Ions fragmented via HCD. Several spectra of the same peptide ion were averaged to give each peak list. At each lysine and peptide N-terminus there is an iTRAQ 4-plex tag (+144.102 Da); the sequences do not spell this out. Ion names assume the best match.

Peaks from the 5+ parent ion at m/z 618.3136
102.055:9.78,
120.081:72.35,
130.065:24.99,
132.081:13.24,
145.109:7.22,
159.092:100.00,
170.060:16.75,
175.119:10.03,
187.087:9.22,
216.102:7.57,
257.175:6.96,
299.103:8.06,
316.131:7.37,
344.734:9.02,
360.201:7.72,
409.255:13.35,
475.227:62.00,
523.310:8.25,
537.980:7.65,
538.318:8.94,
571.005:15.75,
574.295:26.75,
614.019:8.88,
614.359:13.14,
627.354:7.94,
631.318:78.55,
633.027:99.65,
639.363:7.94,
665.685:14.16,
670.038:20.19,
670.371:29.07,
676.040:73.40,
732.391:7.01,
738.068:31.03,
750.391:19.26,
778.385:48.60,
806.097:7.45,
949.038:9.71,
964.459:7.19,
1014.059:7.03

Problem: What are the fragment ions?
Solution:
* 159.092 = imm. W
* 631.318 = b5
* 120.081 = imm. F
* 475.227 = b3
* 778.385 = b6
* 574.295 = b4
* 750.391 = a6
* 665.685 = y15^3
* 409.255 = y5^2
* 614.359 = y9-H3PO4^2
* 175.119 = y1
* 102.055 = imm. E
* 949.038 = y15-H3PO4^2
* 344.734 = y4^2
* 523.310 = y7^2
* 360.201 = b2
* 316.131 = int. WE
* 145.109 = whole tag
* 964.459 = b7

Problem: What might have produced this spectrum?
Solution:
- SQDVGFWEGEVVRELS(+79.97)VEEQIKR (prob. 0.99)

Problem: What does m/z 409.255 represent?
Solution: Ion y5^2 is the peak at m/z 409.255: the last 5 residues (EQIKR), charge 2+.